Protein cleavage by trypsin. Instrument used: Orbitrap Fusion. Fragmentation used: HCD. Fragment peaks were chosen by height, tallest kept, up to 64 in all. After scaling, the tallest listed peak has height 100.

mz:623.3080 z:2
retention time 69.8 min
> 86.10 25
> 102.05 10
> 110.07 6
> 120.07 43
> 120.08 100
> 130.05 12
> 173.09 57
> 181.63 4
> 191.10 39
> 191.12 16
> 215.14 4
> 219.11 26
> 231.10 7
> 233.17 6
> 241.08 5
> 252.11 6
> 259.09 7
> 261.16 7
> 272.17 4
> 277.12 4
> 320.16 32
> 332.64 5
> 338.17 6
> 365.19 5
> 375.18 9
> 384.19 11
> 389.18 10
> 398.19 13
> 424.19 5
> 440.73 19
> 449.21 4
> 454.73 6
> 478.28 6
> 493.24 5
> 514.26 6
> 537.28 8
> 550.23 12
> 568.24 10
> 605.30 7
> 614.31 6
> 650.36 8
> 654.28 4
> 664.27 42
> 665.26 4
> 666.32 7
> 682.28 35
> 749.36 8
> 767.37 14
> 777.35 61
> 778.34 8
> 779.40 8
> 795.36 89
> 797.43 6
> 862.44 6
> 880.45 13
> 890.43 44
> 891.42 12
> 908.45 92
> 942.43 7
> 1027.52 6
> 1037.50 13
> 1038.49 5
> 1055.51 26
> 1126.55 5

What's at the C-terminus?
Threonine (T)

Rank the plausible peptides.
EEATHNLLFAT
Confidence: 99%

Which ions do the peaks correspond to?
120.07: y1; 191.10: y2; 338.17: y3; 259.09: b2; 568.24: b5; 682.28: b6; 795.36: b7; 398.19: b7++; 908.45: b8; 454.73: b8++; 1055.51: b9; 1126.55: b10; 173.09: y2-H2O; 320.16: y3-H2O; 797.43: y7-H2O; 241.08: b2-H2O; 550.23: b5-H2O; 664.27: b6-H2O; 665.26: b6-NH3; 332.64: b6-H2O++; 777.35: b7-H2O; 778.34: b7-NH3; 389.18: b7-H2O++; 890.43: b8-H2O; 891.42: b8-NH3; 1037.50: b9-H2O; 1038.49: b9-NH3; 102.05: a1; 231.10: a2; 654.28: a6; 767.37: a7; 880.45: a8; 1027.52: a9; 614.31: prec-H2O++; 191.12: int. FA-CO; 219.11: int. FA; 233.17: int. LF-CO; 252.11: int. HN; 261.16: int. LF; 365.19: int. HNL; 424.19: int. ATHN; 478.28: int. HNLL; 86.10: Imm-L/I; 110.07: Imm-H; 120.08: Imm-F

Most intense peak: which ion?
m/z 120.08 is labelled Imm-F, which refers to the immonium ion of phenylalanine.

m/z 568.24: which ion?
The ion observed at m/z 568.24 is b5. It represents the first 5 residues (EEATH), charge 1+.

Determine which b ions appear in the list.
b2, b5, b6, b7, b8, b9 and b10.

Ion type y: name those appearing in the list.
y1, y2 and y3.